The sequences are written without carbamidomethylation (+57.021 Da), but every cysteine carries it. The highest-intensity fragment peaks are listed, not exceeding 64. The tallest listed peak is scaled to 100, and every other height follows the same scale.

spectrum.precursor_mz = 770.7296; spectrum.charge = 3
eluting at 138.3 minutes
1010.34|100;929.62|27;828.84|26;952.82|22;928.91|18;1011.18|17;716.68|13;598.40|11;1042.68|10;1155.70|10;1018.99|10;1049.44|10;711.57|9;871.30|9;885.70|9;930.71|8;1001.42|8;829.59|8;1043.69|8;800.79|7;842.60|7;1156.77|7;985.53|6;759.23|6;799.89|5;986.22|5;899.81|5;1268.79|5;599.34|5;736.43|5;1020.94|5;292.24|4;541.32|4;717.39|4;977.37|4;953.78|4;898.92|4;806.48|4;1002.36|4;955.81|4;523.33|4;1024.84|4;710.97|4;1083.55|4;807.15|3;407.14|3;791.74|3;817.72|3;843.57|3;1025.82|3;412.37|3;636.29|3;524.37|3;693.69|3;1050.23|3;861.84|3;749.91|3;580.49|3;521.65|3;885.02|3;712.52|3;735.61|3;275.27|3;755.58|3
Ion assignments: 412.37: y3 +HQK, 541.32: y4 +E, 598.40: y5 +G, 711.57: y6 +L, 842.60: y7 +M, 929.62: y8 +S, 871.30: y15 2+, 952.82: y16 2+ +Y, 1010.34: y17 2+ +D, 292.24: b2 +YK, 885.70: b15 2+, 1018.99: b17 2+ +EH, 1001.42: y17-H2O 2+, 1042.68: y9 or b8, 1155.70: b9 or y10, 599.34: y5 13C, 712.52: y6 13C, 843.57: y7 13C, 930.71: y8 13C
Ranked matches:
* YKDYELETIILSMLGEHQK, 99%
Mods: none
Calculated monoisotopic mass: 2309.1613 Da
Precursor error: +2.4 ppm
Intensity explained: 51%
Cleavages seen: 10 of 18
Taxon: Staphylococcus aureus

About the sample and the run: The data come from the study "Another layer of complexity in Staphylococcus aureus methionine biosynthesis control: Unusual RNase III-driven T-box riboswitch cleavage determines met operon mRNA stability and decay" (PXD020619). Taxon: Staphylococcus aureus subsp. aureus str. Newman. Sample details: strain: Newman; material: cells; medium: chemically defined medium without methionine; treatment: methionine addition after methionine deprivation; dose: 10 mM methionine; time: 240 min after methionine addition; method: Orbitrap Elite, label-free. The proteins had been digested by trypsin. Ion dissociation was performed by CID. Expect fragment mass errors of up to 0.5 m/z.